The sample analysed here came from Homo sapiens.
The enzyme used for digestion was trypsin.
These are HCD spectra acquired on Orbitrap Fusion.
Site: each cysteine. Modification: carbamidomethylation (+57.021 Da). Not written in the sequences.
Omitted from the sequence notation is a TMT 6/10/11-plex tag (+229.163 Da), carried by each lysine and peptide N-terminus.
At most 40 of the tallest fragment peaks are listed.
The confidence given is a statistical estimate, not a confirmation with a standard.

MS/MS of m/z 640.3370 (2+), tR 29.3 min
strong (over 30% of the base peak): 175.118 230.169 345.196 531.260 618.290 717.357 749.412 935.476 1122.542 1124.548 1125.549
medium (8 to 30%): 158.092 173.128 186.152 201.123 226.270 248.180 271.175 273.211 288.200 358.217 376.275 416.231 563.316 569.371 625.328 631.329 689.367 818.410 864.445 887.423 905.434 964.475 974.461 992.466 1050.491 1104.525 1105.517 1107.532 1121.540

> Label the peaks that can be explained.
158.092 = y1-NH3, 173.128 = internal VT-CO, 175.118 = y1, 201.123 = internal VT, 230.169 = whole tag, 271.175 = y2-NH3, 288.200 = y2, 345.196 = b1, 416.231 = b2, 531.260 = b3, 563.316 = y5, 618.290 = b4, 631.329 = precursor-H2O++, 689.367 = a5, 717.357 = b5, 749.412 = y7, 818.410 = b6, 864.445 = y8, 887.423 = b7-H2O, 905.434 = b7, 935.476 = y9, 964.475 = a8, 974.461 = b8-H2O, 992.466 = b8

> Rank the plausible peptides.
DAN[+0.9840]SVTSSLR
How sure: 0.99

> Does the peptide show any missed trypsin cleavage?
Missed cleavages: none.

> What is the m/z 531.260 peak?
m/z 531.260 is assigned as b3, that is, the first 3 residues (DAN), charge 1+.

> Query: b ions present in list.
b1, b2, b3, b4, b5, b6, b7 and b8.

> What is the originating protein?
eIF5-mimic protein 1 (BZW2, Q9Y6E2), residues 199 to 208.